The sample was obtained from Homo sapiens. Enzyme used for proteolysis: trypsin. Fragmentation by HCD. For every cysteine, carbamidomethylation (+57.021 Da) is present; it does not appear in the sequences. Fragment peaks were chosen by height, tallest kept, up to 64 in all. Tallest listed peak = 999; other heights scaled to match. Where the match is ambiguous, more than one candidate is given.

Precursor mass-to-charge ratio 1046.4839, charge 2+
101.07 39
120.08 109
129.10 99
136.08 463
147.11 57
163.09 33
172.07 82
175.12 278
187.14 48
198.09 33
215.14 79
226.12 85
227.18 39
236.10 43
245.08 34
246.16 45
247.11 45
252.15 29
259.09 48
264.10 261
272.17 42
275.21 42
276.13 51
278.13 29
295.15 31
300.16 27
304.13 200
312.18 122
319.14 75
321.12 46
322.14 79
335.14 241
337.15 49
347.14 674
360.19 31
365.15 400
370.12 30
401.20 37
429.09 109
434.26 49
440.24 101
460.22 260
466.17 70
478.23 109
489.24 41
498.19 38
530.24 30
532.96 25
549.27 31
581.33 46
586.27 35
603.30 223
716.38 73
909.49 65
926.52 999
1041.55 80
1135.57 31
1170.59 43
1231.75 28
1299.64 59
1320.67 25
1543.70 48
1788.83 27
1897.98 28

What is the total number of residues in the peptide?
17 residues in total.

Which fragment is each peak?
175.12 [y1], 312.18 [y2], 440.24 [y3], 603.30 [y4], 716.38 [y5], 926.52 [y7], 1041.55 [y8], 1170.59 [y9], 1299.64 [y10], 1543.70 [y12], 264.10 [b2], 365.15 [b3], 478.23 [b4], 549.27 [b5], 295.15 [y2-NH3], 586.27 [y4-NH3], 909.49 [y7-NH3], 347.14 [b3-H2O], 460.22 [b4-H2O], 236.10 [a2], 337.15 [a3], 187.14 [internal TL-CO], 215.14 [internal TL], 227.18 [internal LI], 245.08 [internal DE], 259.09 [internal EE], 300.16 [internal LAD], 401.20 [internal TLAD], 101.07 [immonium Q], 136.08 [immonium Y]

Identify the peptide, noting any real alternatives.
[+43.0058]-GYTLADEEEDPLIYQHR (prob. 0.99)

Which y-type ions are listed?
y1, y2, y3, y4, y5, y7, y8, y9, y10 and y12.

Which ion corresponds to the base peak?
The peak at m/z 926.52 is assigned to y7, which represents the last 7 residues (PLIYQHR), charge 1+.

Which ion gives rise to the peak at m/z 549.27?
m/z 549.27 is identified as b5, representing the first 5 residues (GYTLA), charge 1+.